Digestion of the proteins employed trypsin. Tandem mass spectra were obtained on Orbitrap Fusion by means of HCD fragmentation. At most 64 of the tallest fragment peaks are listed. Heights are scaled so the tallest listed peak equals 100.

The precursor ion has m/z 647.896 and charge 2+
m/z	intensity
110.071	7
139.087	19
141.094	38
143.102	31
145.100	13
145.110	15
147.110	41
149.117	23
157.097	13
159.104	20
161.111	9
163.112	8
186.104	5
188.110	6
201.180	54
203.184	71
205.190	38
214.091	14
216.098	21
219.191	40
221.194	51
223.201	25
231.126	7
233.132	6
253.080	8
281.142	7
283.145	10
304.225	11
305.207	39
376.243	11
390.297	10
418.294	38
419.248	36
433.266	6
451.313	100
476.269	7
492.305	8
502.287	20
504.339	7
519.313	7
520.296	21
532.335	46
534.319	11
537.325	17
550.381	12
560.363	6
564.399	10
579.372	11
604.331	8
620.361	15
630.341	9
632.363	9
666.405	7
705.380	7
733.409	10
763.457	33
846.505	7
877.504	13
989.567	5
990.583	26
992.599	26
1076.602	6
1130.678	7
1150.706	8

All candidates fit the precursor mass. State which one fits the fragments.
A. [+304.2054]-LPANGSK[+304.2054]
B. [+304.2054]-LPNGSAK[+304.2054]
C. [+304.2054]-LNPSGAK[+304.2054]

C; [+304.2054]-LNPSGAK[+304.2054].

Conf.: 98%
Matched peaks: y1 (451.31) | y3 (579.37) | y4 (666.41) | y5 (763.46) | y6 (877.50) | b1 (418.29) | b2 (532.34) | a1 (390.30) | a2 (504.34) | internal SGA (216.10)